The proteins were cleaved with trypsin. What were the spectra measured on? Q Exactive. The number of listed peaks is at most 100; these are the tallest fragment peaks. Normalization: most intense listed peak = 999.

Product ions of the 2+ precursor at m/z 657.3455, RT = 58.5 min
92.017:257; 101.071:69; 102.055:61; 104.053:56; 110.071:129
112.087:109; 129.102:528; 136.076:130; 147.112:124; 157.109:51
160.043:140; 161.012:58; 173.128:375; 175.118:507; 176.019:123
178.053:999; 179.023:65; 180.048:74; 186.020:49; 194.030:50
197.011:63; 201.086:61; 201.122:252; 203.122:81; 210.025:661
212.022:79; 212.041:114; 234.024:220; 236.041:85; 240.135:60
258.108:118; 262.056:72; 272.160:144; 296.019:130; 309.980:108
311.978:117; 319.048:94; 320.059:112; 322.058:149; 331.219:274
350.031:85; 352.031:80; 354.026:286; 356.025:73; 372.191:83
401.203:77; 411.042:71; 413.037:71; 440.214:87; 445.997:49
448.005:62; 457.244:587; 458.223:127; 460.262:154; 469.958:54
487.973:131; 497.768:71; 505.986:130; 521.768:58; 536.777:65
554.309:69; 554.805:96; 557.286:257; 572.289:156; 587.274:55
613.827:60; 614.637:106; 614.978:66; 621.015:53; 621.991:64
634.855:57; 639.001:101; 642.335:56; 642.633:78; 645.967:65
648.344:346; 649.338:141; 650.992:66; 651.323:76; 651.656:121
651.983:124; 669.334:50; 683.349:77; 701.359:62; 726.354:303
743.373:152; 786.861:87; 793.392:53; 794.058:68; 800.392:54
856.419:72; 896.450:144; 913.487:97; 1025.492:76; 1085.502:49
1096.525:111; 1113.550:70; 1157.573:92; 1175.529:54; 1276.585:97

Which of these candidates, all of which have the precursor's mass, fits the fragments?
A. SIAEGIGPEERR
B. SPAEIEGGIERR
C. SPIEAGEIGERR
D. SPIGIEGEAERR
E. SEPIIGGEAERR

A, SIAEGIGPEERR.

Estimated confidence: 0.99
Explained peaks: 102.055 -> imm E, 112.087 -> imm R-17, 157.109 -> y1-18, 173.128 -> a2, 175.118 -> y1, 201.122 -> b2, 258.108 -> int AEG, 272.160 -> b3, 331.219 -> y2, 372.191 -> y6^2, 401.203 -> b4, 440.214 -> b5-18, 457.244 -> y8^2, 458.223 -> b5, 460.262 -> y3, 521.768 -> y9^2, 557.286 -> y10^2, 613.827 -> y11^2, 648.344 -> precursor-18^2, 669.334 -> y5-17, 726.354 -> y6-17, 743.373 -> y6, 896.450 -> y8-17, 913.487 -> y8, 1025.492 -> y9-17, 1096.525 -> y10-17, 1113.550 -> y10